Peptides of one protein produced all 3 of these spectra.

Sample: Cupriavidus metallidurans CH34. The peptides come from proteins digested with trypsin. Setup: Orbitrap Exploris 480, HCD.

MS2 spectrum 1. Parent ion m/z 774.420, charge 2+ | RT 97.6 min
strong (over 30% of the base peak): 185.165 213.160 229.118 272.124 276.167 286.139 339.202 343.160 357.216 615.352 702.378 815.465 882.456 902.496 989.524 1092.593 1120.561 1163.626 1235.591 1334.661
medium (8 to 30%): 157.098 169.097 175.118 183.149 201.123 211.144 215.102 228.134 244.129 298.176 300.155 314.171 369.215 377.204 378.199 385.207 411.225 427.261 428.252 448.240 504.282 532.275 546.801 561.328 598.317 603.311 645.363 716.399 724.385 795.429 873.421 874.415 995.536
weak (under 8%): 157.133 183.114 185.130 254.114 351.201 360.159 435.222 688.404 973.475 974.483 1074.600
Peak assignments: 1092.593 = y10+, 286.139 = b3+, 272.124 = int(DGV), 882.456 = y8+, 1163.626 = y11+, 343.160 = int(DGVA), 229.118 = b2+, 448.240 = y4+, 532.275 = int(PISAY), 561.328 = y5+, 724.385 = y6+, 369.215 = int(APIS), 201.123 = a2+, 645.363 = int(PISAYI), 385.207 = b4+, 795.429 = y7+, 995.536 = y9+, 546.801 = y10++, 298.176 = int(PIS), 228.134 = int(GVA), 377.204 = y3+, 435.222 = int(ISAY)
ID: LDGVAPISAYIATEK
ID confidence: almost certain
Alternative assignments: none

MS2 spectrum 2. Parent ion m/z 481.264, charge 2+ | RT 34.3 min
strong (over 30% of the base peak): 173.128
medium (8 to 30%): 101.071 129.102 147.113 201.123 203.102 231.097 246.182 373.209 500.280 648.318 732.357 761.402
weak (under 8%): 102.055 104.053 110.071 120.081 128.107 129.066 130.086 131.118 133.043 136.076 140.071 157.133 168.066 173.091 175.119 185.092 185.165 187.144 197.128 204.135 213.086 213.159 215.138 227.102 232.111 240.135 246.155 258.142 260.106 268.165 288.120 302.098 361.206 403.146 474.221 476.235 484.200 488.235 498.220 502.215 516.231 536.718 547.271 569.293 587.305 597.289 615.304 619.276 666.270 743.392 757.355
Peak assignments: 173.128 = a2+, 761.402 = y7+, 201.123 = b2+, 648.318 = y6+, 147.113 = y1+, 129.102 = y1-H2O+, 246.182 = y2+, 547.271 = y5+, 403.146 = int(TADD), 215.138 = int(LT), 130.086 = y1-NH3+, 302.098 = int(ADD), 173.091 = int(TA), 361.206 = y3+, 743.392 = y7-H2O+, 476.235 = y4+, 185.165 = int(VL-CO), 197.128 = int(LT-H2O), 187.144 = int(LT-CO), 288.120 = int(TAD), 213.159 = int(VL)
ID: TVLTADDVK
ID confidence: almost certain
Alternative assignments: none

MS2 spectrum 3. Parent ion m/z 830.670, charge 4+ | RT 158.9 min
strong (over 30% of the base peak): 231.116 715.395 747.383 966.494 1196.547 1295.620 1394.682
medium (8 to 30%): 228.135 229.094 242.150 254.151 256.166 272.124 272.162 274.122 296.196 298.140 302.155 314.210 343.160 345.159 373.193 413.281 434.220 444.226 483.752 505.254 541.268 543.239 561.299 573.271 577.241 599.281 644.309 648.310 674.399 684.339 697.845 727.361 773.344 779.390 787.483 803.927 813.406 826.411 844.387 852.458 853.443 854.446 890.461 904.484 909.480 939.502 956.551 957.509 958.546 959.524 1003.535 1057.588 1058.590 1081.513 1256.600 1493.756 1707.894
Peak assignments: 715.395 = y6+, 1295.620 = y12+, 1196.547 = y11+, 966.494 = y9+, 1394.682 = y13+, 231.116 = b2+, 747.383 = y14++, 1081.513 = y10+, 1493.756 = y14+, 302.155 = b3+, 697.845 = y13++, 272.124 = int(AAE), 648.310 = y12++, 844.387 = b9+, 854.446 = y16++, 505.254 = y4+, 296.196 = int(VTI-H2O), 314.210 = int(VTI), 773.344 = b8+, 373.193 = b4+, 852.458 = y7+, 254.151 = int(AVT-H2O), 573.271 = b6+, 644.309 = b7+, 272.162 = int(AVT), 939.502 = y18++, 343.160 = int(AAAE), 909.480 = y8+, 1707.894 = y16+, 803.927 = y15++, 1256.600 = b13+, 483.752 = y9++, 274.122 = int(MAA), 434.220 = y3+, 541.268 = y10++, 345.159 = int(MAAA), 826.411 = prec-NH3++++, 229.094 = int(NN), 256.166 = int(ALA), 444.226 = b5+
ID: VMAAAEAEALANNWAVTIVVVDDGGHPLAMQR
ID confidence: almost certain
Alternative assignments: none

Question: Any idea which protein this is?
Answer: Heme-binding protein (Rmet_2281, Q1LL16).

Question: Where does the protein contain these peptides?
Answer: TVLTADDVK (5-13), VMAAAEAEALANNWAVTIVVVDDGGHPLAMQR (15-46), LDGVAPISAYIATEK (47-61).

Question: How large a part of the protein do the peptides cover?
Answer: The covered part amounts to 56 of 135 residues (41%).